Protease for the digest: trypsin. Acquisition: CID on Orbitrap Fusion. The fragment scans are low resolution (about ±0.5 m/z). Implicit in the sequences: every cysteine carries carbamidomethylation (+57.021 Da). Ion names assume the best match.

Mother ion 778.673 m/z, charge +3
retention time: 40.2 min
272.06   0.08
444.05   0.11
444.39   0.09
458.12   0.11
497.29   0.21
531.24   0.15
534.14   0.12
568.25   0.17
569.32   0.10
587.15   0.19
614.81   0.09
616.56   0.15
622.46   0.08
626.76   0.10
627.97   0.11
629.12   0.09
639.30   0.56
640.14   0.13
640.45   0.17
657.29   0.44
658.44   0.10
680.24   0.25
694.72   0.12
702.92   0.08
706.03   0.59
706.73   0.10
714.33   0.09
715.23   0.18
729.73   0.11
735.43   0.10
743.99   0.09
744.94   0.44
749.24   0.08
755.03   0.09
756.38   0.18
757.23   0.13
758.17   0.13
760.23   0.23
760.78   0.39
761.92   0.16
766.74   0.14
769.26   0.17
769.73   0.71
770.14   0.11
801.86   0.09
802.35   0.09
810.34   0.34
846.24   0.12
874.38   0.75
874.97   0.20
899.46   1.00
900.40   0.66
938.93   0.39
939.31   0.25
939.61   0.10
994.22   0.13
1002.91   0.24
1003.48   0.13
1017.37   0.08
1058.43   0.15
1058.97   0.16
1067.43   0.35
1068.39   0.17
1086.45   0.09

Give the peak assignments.
y4 at 531.24 | y11++ at 680.24 | y12++ +E at 744.94 | y14++ +QM at 874.38 | y15++ +E at 938.93 | y16++ +Q at 1002.91 | y17++ +E at 1067.43 | b4 at 458.12 | b5 +E at 587.15 | b6 +Q at 715.23 | b7 +M at 846.24 | y10++ or b10++ at 616.56

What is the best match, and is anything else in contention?
AEEQEQMEQEEQEGKVEQR (confidence 99%)

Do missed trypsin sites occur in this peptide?
The missed-cleavage count is 1, with no cut after K15.

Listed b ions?
b4, b5, b6 and b7.

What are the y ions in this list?
y4, y11, y12, y14, y15, y16 and y17.

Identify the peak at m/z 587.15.
The ion observed at m/z 587.15 is b5. It represents the first 5 residues (AEEQE), charge 1+.